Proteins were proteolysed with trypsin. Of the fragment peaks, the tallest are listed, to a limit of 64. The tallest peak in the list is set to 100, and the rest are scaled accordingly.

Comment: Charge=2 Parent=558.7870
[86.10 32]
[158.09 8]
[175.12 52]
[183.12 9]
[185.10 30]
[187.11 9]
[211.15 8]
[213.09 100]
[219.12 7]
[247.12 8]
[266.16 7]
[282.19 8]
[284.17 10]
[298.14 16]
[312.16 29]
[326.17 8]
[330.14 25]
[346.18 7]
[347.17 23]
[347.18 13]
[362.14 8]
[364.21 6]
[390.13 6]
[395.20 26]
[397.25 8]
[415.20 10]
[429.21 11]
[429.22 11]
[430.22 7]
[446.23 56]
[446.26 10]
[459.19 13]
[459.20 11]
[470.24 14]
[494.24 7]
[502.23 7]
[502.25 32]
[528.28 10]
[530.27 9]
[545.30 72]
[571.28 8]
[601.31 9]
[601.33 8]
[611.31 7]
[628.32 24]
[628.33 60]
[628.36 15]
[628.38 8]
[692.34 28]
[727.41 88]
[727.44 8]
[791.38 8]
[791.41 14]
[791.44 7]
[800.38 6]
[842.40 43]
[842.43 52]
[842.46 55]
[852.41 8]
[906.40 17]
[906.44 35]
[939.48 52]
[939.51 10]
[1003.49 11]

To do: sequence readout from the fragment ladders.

The precursor at m/z 558.7870 with charge 2+ has a neutral mass of 1115.559 Da.

y ions read from the C-terminal end; the starting point is water plus a proton (19.018):
y1 175.12: +156.10 = R
y3 347.17: +172.05 = a gap that fits D + G (order open)
y4 446.23: +99.06 = V
y5 545.30: +99.07 = V
y6 692.34: +147.04 = M(+15.99)
y7 791.41: +99.07 = V
y8 906.44: +115.03 = D
y9 1003.49: +97.05 = P
From the final y ion to the full peptide (MH+): 113.08 = L/I

b series, reading in from the N-terminus, initial value a proton (1.007):
b2 211.15: +210.14 = a gap that fits L/I + P (order open)
b3 326.17: +115.02 = D

Putting the steps together: LPDVM(+15.99)VV[172.05]R. This is not a full sequence. L = Leu or Ile.

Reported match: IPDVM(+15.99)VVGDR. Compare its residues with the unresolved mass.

172.05 = GD (calculated 172.048)
Its calculated mass is 1115.564 Da, and the precursor gives 1115.559.

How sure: confident
Interpreted peaks: 158.09 -> y1-NH3 | 175.12 -> y1 | 211.15 -> b2 | 312.16 -> internal PDV | 326.17 -> b3 | 330.14 -> y3-NH3 | 346.18 -> internal VM(+15.99)V | 347.17 -> y3 | 429.21 -> y4-NH3 | 446.23 -> y4 | 502.25 -> y9 2+ | 528.28 -> y5-NH3 | 545.30 -> y5 | 692.34 -> y6 | 791.41 -> y7 | 906.44 -> y8 | 1003.49 -> y9